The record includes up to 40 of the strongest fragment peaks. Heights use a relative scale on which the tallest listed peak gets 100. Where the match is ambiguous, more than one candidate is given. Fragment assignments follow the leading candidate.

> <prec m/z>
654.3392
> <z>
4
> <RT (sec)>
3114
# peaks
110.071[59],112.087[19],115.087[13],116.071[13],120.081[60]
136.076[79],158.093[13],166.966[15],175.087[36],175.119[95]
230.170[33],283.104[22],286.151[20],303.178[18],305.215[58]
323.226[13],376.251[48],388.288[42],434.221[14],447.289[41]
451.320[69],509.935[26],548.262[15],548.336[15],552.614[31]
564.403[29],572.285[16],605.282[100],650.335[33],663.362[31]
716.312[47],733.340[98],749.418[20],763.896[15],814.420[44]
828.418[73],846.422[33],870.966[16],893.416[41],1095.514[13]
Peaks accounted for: 110.071 = imm(H); 112.087 = imm(R-NH3); 158.093 = y1-NH3; 175.119 = y1; 286.151 = y2-NH3; 303.178 = y2; 305.215 = intact tag; 376.251 = b1; 434.221 = y3; 447.289 = b2; 548.262 = y4; 548.336 = b3; 552.614 = b12^3+; 572.285 = b8^2+; 605.282 = y5; 650.335 = b9^2+; 663.362 = b4; 716.312 = y6-NH3; 733.340 = y6; 763.896 = b11^2+; 828.418 = b12^2+; 846.422 = y7; 893.416 = b6
Ranking: {"[+304.2071]-AATDDDLHRINELIQGNMQR": "very high, 99%"}
Mods: a TMTpro tag on the N-terminus; Error: +0.9 ppm; Bonds covered: 16 of 19; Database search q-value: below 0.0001; Source protein: Histone deacetylase complex subunit SAP130 (SAP130, Q9H0E3); Position in protein: 982-1001; Protein's organism: Homo sapiens; Order not shown by the fragments: L7-H8, I10-N11

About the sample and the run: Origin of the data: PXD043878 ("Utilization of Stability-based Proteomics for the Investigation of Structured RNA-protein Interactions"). The biological material was derived from Homo sapiens. Recorded for this sample: strain: LNCaP; material: nuclear lysate. Digest: trypsin. Instrument = Orbitrap Exploris 480; fragmentation = HCD.